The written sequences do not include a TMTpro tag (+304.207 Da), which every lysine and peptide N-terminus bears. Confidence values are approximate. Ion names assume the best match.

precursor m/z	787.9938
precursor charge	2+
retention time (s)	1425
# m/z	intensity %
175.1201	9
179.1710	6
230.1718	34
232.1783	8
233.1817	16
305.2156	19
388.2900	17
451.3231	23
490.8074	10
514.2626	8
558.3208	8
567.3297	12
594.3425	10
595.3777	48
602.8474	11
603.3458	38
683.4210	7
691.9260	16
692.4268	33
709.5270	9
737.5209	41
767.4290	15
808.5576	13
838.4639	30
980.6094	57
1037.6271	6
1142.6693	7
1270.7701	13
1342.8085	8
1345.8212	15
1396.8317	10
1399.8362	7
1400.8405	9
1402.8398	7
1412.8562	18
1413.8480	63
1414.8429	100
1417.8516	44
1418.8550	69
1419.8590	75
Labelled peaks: 451.3231 [y1], 595.3777 [y3], 767.4290 [y5], 838.4639 [y6], 737.5209 [b1], 808.5576 [b2], 980.6094 [b4], 490.8074 [b4(2+)], 1037.6271 [b5], 709.5270 [a1], 305.2156 [intact tag]
Shortlist: {"KAGDGSK": "almost certain"}
Modified residues: only the fixed ones
Formula: C50[13C]21H122N12[15N]6O20
Theoretical neutral mass: 1573.9609 Da
Precursor error: +7.7 ppm
Intensity explained: 29%
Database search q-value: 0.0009
Residues whose order the peaks leave open: G3-D4

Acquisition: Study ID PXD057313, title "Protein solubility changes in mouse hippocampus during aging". Sample species: Mus musculus. Experimental condition: run type: fraction series; material: hippocampus; fraction: 8. The proteins had been digested by trypsin. Mass spectrometer: Orbitrap Exploris 480. Fragmentation method: HCD.